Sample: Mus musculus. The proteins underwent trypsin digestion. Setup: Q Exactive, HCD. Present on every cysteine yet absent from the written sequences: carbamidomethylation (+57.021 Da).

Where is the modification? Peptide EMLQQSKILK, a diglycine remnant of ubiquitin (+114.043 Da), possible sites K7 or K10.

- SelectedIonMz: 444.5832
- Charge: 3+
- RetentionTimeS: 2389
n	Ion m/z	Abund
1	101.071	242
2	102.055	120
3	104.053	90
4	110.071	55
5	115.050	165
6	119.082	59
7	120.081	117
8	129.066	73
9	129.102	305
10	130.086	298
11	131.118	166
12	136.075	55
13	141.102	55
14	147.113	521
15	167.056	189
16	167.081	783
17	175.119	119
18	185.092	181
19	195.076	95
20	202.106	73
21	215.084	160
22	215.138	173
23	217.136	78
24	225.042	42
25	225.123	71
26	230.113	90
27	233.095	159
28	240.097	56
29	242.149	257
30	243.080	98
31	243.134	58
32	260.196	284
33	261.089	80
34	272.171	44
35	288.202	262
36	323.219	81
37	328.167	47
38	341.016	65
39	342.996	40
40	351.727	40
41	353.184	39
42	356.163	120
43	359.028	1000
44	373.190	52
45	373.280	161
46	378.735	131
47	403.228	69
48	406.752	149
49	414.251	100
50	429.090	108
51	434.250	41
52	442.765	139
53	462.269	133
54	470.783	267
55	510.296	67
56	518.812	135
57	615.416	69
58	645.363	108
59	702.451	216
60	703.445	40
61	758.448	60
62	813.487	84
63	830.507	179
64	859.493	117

The fragment evidence, y1 at 147.113, y2 at 260.196 and y3 at 373.280, agrees with K7 but not with K10. Result: site K7, EMLQQSK[GG]ILK.

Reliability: 0.99
What each peak is: 101.071 Imm-Q, 102.055 a1, 104.053 Imm-M, 129.102 y1-18, 130.086 y1-17, 147.113 y1, 233.095 a2, 243.080 b2-18, 260.196 y2, 261.089 b2, 351.727 y5^2, 356.163 b3-18, 373.190 internal-MLQ, 373.280 y3, 406.752 y6-18^2, 470.783 y7-18^2, 615.416 y4, 702.451 y5, 813.487 y6-17, 830.507 y6